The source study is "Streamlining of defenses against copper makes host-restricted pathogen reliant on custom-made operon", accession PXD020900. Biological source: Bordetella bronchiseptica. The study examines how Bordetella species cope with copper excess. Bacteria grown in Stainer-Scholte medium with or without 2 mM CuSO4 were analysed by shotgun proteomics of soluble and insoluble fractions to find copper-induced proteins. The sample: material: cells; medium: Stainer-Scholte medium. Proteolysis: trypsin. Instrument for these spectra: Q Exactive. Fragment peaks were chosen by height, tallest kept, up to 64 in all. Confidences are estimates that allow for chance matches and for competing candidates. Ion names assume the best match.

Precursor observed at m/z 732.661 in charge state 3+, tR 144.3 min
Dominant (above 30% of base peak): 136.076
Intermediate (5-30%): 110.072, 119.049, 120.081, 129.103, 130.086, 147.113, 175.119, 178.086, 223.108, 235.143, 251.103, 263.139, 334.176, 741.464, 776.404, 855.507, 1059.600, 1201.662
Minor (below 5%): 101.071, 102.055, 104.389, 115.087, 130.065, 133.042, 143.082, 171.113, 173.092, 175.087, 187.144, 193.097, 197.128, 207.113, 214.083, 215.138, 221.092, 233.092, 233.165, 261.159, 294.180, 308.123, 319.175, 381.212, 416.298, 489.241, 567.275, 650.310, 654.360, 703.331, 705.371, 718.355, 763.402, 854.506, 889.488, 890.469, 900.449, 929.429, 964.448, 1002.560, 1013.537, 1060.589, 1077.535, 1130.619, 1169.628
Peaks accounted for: y1 +K at 147.11 | y2 +F at 294.18 | y3 +S at 381.21 | y5 +GE at 567.28 | y8 +HLM[Oxidation] at 964.45 | y9 +L at 1077.54 | b2 +YS at 251.10 | y1-18 at 129.10 | y1-17 at 130.09 | y6-64 at 650.31 | y8-64 at 900.45 | y9-64 at 1013.54 | y11-64 at 1169.63 | b2-18 at 233.09 | a2 at 223.11 | int. YG-28 at 193.10 | int. YG at 221.09 | int. SYG at 308.12 | immonium E at 102.06 | immonium H at 110.07 | immonium F at 120.08 | immonium C(cam) at 133.04 | immonium Y at 136.08
Putative peptide: YSYGSSGTC[Carbamidomethyl]GVLHLM[Oxidation]GESFK
Posterior probability: 90%
Modifications: carbamidomethylation on C9 and oxidation on M15
Chemical formula: C95H142N24O32S2
Calculated monoisotopic mass: 2194.9663 Da
Share of listed intensity explained: 55%
Bond coverage: 7 of 19
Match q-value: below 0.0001
From protein: Tripartite tricarboxylate transporter family receptor (L490_3873, A0ABR4RAC9)
Location: 157-176
Measured neutral mass: 2194.961 Da
Order taken from the database: Y1-S2, Y3-V11, H13-M15, G16-E17